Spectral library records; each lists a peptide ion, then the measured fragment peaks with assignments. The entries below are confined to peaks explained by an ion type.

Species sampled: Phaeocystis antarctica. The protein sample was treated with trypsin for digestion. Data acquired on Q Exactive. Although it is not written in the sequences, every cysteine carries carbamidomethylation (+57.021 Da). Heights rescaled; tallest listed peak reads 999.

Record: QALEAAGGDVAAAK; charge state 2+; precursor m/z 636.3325
101.07 549 a1
102.06 565 E immonium
129.10 434 y1-H2O
130.09 236 y1-NH3
147.11 658 y1
157.13 179 int. AL-CO
172.11 668 a2
182.09 639 b2-H2O
183.08 408 b2-NH3
185.13 133 int. AL
200.10 999 b2
201.09 167 int. EA
218.15 405 y2
242.15 229 int. VAA
243.13 518 int. LE
289.19 186 y3
295.18 178 b3-H2O
296.16 648 b3-NH3
313.19 494 b3
314.17 201 int. ALE
360.22 449 y4
424.22 120 b4-H2O
459.29 148 y5
495.25 153 b5-H2O
627.33 231 prec-H2O^2
688.36 869 y8
759.40 793 y9
795.36 152 b9-H2O
830.43 468 y10
959.48 180 y11
1072.56 205 y12
Confidence: very strong